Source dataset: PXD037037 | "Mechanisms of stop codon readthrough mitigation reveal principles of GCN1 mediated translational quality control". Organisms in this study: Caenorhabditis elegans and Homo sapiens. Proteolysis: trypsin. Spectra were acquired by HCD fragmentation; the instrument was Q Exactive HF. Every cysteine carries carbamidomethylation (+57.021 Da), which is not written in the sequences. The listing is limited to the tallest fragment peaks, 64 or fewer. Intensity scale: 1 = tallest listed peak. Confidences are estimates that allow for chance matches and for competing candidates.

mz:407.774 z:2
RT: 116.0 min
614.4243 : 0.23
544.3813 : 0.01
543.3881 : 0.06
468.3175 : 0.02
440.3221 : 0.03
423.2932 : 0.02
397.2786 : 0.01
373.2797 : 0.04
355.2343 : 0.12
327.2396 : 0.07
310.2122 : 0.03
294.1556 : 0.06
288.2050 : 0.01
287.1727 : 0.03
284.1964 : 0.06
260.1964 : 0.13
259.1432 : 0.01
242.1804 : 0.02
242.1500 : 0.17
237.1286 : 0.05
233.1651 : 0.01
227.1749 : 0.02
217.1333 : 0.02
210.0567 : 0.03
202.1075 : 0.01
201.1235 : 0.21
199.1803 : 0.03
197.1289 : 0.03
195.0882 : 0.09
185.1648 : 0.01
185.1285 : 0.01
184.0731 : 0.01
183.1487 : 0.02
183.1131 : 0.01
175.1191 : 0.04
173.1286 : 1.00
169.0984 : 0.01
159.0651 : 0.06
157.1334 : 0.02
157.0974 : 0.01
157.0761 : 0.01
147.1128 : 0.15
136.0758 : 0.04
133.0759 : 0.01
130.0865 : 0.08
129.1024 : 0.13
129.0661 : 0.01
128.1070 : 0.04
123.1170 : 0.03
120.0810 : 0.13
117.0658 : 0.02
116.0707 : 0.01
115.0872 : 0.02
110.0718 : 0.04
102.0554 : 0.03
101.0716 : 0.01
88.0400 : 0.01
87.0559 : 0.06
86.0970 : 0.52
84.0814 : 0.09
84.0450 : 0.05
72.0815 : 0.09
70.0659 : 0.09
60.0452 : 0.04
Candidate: SLAGLLLK (0.95)
Chemical formula: C38H71N9O10 | Explained intensity: 70% | Cleavages seen: 5 of 7
Assignments: a1 (60.0452), imm(K-NH3) (84.0814), imm(L/I) (86.0970), int AG-CO (101.0716), int AG (129.0661), y1-H2O (129.1024), y1-NH3 (130.0865), y1 (147.1128), int LA-CO (157.1334), a2 (173.1286), b2-H2O (183.1131), int LA (185.1285), int LL-CO (199.1803), b2 (201.1235), int LL (227.1749), int LAG (242.1500), y2 (260.1964), int GLL (284.1964), int LAGL (355.2343), y3 (373.2797), int GLLL (397.2786), y5 (543.3881), y6 (614.4243)